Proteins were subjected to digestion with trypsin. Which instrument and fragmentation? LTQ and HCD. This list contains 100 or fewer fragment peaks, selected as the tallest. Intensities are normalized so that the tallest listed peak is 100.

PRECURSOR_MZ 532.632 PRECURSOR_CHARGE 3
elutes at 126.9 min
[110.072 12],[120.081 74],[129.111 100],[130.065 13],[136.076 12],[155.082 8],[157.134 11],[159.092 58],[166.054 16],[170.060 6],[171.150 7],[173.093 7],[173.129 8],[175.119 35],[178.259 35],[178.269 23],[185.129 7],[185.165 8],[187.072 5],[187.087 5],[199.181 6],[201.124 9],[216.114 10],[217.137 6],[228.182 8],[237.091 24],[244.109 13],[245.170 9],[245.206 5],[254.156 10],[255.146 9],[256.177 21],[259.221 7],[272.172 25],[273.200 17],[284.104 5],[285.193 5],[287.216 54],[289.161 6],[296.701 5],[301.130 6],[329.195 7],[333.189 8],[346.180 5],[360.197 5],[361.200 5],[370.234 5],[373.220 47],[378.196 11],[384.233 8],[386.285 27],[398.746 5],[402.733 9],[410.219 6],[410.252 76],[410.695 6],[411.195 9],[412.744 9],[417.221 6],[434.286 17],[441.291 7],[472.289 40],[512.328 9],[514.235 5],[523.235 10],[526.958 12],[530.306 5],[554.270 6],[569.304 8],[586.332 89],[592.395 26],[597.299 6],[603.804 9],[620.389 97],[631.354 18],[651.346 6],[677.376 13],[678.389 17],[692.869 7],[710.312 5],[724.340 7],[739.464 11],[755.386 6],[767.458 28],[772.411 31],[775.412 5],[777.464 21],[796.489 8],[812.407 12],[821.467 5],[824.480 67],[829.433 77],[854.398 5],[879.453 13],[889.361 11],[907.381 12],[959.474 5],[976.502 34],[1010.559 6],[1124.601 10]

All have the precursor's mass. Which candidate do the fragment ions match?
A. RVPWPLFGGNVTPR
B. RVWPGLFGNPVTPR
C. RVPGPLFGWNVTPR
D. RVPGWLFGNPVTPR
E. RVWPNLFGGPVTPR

Answer C: RVPGPLFGWNVTPR. Compare the matched b and y ions: 8 for A, 6 for B, 18 for C, 7 for D and 6 for E.

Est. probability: 99%
Annotation:
- b6, 620.39
- y5, 586.33
- y7, 829.43
- b4, 410.25
- b2-NH3^2, 120.08
- b8, 824.48
- immonium W, 159.09
- y3, 373.22
- y4, 472.29
- y1, 175.12
- y8, 976.50
- y6, 772.41
- b7, 767.46
- a6, 592.40
- y2, 272.17
- b2, 256.18
- internal-GW, 244.11
- parent-NH3^3, 526.96
- y7-NH3, 812.41
- a7, 739.46
- y6-NH3^2, 378.20
- b10, 1124.60
- internal-GW-CO, 216.11
- b5^2, 254.16
- internal-VT, 201.12
- y2-NH3, 255.15
- b8^2, 412.74
- b7^2, 384.23
- y5-NH3, 569.30
- internal-VT-CO, 173.13
- internal-PG, 155.08
- a2, 228.18
- a8, 796.49
- b9, 1010.56
- internal-WN, 301.13
- y6-NH3, 755.39
- y8-NH3, 959.47